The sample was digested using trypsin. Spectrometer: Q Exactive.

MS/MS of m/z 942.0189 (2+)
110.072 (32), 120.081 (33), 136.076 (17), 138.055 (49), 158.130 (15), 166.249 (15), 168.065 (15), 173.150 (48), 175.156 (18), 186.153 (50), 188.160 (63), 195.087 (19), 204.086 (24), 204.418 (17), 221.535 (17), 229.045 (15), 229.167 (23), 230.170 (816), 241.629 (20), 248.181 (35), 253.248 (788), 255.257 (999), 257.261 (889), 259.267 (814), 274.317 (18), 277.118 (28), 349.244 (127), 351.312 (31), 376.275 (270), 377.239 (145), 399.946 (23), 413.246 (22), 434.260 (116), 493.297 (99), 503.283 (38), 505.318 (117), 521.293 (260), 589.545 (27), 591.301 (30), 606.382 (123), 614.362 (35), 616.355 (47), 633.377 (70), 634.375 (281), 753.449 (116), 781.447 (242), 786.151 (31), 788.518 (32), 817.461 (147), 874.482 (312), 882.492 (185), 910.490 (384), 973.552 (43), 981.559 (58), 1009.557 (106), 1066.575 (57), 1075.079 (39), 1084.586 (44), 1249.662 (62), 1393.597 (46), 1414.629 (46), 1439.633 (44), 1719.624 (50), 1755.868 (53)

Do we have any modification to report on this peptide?
Affirmative: a TMT 6/10/11-plex tag on the N-terminus and a TMT 6/10/11-plex tag on K13.

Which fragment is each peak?
120.081: imm(F)
230.170: tag ion
349.244: a1
376.275: y1
377.239: b1
434.260: b2
493.297: a3
503.283: b3-H2O
505.318: y2
521.293: b3
606.382: a4
633.377: y3
634.375: b4
753.449: a5
781.447: b5
817.461: y5
874.482: y6
882.492: a6
910.490: b6
973.552: y7
981.559: a7
1009.557: b7
1066.575: b8
1084.586: y8-H2O
1249.662: y9

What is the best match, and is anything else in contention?
1. [+229.1629]-FGSLFEVGPSQEK[+229.1629] (prob. 99%)

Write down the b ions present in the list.
b1, b2, b3, b4, b5, b6, b7 and b8.

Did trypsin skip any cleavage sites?
Missed sites: 0.